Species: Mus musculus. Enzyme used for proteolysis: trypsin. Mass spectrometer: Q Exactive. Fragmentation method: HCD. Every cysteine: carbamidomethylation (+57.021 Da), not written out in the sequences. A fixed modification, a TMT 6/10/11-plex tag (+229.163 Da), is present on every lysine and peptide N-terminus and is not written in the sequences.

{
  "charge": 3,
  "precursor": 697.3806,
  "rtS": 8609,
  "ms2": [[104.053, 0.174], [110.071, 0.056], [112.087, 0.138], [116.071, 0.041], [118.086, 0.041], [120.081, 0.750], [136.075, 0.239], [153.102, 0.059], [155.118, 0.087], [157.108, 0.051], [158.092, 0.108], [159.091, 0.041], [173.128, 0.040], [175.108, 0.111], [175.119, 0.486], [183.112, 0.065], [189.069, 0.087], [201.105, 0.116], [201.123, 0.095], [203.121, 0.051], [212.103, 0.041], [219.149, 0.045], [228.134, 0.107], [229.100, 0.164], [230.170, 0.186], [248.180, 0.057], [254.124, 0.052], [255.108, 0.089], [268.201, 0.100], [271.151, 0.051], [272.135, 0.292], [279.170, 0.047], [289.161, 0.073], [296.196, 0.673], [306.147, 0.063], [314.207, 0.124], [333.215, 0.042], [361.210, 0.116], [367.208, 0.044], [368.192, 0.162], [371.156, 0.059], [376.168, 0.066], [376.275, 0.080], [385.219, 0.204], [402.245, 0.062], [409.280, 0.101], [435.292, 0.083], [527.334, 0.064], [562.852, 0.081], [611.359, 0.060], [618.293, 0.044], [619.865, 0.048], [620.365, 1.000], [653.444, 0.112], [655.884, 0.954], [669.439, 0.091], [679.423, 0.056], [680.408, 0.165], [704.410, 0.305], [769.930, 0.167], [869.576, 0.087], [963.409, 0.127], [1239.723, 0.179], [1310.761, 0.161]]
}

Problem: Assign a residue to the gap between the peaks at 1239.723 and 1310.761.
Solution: Subtraction gives 71.038, which matches the residue mass of alanine (A) (71.037).

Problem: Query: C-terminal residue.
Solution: Valine (V)

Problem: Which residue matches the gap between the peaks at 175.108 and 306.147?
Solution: Measured gap 131.039 versus residue mass 131.040: a match to methionine (M).

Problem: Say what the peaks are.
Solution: 118.086 (y1 +V), 175.108 (y2 +G), 306.147 (y3 +M), 869.576 (b6), 435.292 (b6^2+), 527.334 (b8^2+ +PS), 562.852 (b9^2+ +A), 1239.723 (b10 +D), 620.365 (b10^2+), 1310.761 (b11 +A), 655.884 (b11^2+), 704.410 (b12^2+ +P), 769.930 (b13^2+ +M), 611.359 (b10-H2O^2+), 173.128 (int(IS-CO)), 183.112 (int(IS-H2O)), 189.069 (int(MG)), 201.105 (int(PM-CO)), 201.123 (int(IS)), 229.100 (int(PM)), 296.196 (int(IIS-H2O)), 314.207 (int(IIS)), 371.156 (int(PSAD)), 376.168 (int(PMF)), 104.053 (immonium M), 112.087 (immonium R-NH3), 120.081 (immonium F), 230.170 (tag ion)

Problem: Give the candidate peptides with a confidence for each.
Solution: RVIISAPSADAPMFVMGV (prob. 99%)

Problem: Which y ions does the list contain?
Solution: y1, y2 and y3.

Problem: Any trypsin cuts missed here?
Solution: Missed cleavages: 1; C-terminal to R1.

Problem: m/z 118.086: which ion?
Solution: Ion y1 is the peak at m/z 118.086: the last residue (V), charge 1+.